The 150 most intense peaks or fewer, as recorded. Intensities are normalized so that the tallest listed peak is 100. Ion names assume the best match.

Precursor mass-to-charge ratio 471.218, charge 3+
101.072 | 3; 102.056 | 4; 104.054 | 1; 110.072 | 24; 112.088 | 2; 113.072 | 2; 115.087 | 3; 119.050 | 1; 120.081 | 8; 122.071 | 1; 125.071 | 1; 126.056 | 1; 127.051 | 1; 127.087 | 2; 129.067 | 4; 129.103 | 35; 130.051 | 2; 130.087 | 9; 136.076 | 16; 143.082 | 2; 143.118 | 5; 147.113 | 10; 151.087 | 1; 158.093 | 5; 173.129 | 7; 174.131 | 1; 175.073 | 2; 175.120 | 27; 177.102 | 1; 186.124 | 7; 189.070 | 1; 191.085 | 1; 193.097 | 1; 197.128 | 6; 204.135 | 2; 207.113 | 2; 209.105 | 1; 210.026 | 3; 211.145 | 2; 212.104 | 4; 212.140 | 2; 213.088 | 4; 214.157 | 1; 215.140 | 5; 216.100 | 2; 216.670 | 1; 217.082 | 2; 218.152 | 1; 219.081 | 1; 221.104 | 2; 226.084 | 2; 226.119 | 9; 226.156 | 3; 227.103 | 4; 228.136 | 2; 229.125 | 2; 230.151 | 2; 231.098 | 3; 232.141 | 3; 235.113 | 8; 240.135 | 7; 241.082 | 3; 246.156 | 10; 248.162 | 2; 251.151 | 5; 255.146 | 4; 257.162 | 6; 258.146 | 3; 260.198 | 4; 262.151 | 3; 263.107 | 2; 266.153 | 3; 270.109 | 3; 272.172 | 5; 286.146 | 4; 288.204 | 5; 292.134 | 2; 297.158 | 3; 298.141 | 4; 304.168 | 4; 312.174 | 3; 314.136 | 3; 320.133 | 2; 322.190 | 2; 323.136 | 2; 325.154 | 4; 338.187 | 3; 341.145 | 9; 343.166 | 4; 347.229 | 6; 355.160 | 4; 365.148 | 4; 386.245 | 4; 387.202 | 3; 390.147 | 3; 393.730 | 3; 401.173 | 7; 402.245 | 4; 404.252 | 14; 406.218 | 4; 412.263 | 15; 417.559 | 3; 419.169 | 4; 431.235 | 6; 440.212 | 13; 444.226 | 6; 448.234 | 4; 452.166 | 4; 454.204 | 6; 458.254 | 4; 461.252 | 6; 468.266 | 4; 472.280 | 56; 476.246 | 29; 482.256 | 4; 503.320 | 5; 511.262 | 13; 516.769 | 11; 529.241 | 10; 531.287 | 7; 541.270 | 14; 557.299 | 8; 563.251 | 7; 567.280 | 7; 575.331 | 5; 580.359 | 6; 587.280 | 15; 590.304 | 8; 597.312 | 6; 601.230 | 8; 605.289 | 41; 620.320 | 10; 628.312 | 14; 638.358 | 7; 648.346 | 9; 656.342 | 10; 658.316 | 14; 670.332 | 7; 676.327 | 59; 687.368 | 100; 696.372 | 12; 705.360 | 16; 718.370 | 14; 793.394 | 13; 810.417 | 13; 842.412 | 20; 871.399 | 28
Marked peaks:
102.056 → imm. E
104.054 → imm. M
112.088 → imm. R-NH3
158.093 → y1-NH3
175.120 → y1
240.135 → SVA-H2O internal
246.156 → y2
258.146 → SVA internal
314.136 → b3-H2O
476.246 → y4
587.280 → y5-H2O
605.289 → y5
658.316 → y6-H2O
676.327 → y6
Likeliest peptide: TTESMSVAETEAR 98%
PTMs: none; Elemental formula: C55H94N16O25S; Calculated mass: 1410.6297 Da; Explained intensity: 20%; Backbone bonds with an ion: 5 of 12; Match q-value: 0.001; Residues the ladder does not order: T1-V7, T10-E11

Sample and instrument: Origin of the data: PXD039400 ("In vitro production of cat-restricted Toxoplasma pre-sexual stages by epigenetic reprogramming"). Organisms in this study: Homo sapiens and Toxoplasma gondii RH. Recorded for this sample: strain: RH AP2XII-1 mAID / AP2XI-2 mAID; material: infected human foreskin fibroblast cells; genotype: AP2XII-1 and AP2XI-2 conditional double knockdown (auxin-inducible degron); treatment: indole-3-acetic acid (AP2 depletion); time: 48 h; medium: DMEM with 10% fetal bovine serum. The proteins were cleaved with trypsin. Acquisition was done on Q Exactive HF.